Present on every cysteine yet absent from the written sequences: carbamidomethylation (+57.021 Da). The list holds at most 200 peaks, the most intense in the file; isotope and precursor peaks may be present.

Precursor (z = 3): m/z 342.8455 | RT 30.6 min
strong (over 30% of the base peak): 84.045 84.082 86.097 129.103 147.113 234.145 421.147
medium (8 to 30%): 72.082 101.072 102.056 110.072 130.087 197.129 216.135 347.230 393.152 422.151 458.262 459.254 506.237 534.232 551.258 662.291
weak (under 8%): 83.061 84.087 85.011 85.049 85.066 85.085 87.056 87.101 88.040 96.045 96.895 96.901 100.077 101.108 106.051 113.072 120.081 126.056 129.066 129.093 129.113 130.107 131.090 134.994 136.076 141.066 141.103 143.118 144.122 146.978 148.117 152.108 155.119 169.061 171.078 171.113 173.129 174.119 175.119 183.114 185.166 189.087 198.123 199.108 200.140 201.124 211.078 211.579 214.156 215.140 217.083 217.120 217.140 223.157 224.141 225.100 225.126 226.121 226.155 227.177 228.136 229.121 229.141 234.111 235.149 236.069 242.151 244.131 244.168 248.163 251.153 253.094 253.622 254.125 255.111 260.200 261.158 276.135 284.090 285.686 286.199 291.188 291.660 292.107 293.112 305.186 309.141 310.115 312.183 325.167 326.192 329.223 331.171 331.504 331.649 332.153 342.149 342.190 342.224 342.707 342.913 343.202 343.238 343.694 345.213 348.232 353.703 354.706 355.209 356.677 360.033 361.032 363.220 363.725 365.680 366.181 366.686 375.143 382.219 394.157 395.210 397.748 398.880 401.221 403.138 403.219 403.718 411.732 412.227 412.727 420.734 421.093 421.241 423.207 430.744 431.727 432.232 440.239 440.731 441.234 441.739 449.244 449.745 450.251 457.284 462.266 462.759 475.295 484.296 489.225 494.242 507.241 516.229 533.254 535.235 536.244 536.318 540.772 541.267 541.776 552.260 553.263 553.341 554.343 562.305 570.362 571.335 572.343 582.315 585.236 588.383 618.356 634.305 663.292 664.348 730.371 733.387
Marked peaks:
* 84.045 = Imm-E-H2O
* 84.082 = Imm-K-NH3
* 86.097 = Imm-L/I
* 87.101 = Imm-L/I iso1
* 88.040 = Imm-D
* 101.072 = Imm-Q
* 101.108 = Imm-K
* 102.056 = a1
* 110.072 = Imm-H
* 129.103 = y1-H2O
* 130.087 = y1-NH3
* 130.107 = y1-H2O iso1
* 131.090 = y1-NH3 iso1
* 147.113 = y1
* 148.117 = y1 iso1
* 169.061 = b2-H2O
* 173.129 = int IS-CO
* 174.119 = y3^2+
* 183.114 = int IS-H2O
* 201.124 = int IS
* 211.078 = b4-H2O^2+
* 211.579 = b4-H2O^2+ iso1
* 214.156 = int LQ-CO
* 216.135 = y2-H2O
* 217.120 = y2-NH3
* 217.140 = y2-H2O iso1
* 223.157 = int HL-CO
* 225.100 = int DH-CO
* 229.141 = y4-H2O^2+
* 234.145 = y2
* 235.149 = y2 iso1
* 242.151 = int LQ
* 251.153 = int HL
* 253.094 = int DH
* 284.090 = b3-H2O
* 285.686 = y5-H2O^2+
* 310.115 = int GDH
* 329.223 = y3-H2O
* 331.649 = b6-H2O^2+
* 332.153 = b6-H2O^2+ iso1
* 347.230 = y3
* 348.232 = y3 iso1
* 354.706 = y6-NH3^2+
* 355.209 = y6-NH3^2+ iso1
* 363.220 = y6^2+
* 363.725 = y6^2+ iso1
* 366.181 = int DHL
* 411.732 = y7-H2O^2+
* 420.734 = y7^2+
* 421.147 = b4-H2O
* 422.151 = b4-H2O iso1
* 440.239 = y8-H2O^2+
* 440.731 = y8-NH3^2+
* 441.234 = y8-NH3^2+ iso1
* 441.739 = y8-NH3^2+ iso2
* 449.244 = y8^2+
* 449.745 = y8^2+ iso1
* 458.262 = y4-NH3
* 534.232 = b5-H2O
* 535.235 = b5-H2O iso1
* 570.362 = y5-H2O
* 662.291 = b6-H2O
* 663.292 = b6-H2O iso1
Ranking:
1. EGDHLQISK (secure)
Modified residues: none; Elemental formula: C43H71N13O16; Cleavages seen: 6 of 8; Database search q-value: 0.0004; Protein match: Palmitoyl-protein thioesterase 1 (Ppt1, O88531); Position in protein: 286-294; Species: Mus musculus; Neutral mass: 1025.515 Da; Order taken from the database: H4-Q6

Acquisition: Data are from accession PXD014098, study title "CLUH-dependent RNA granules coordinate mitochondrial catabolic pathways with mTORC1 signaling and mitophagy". The specimen is from Mus musculus. Sample details: material: primary hepatocytes; genotype: liver-specific Cluh knockout. The proteins were cleaved with trypsin. Run on Q Exactive, fragmented with HCD.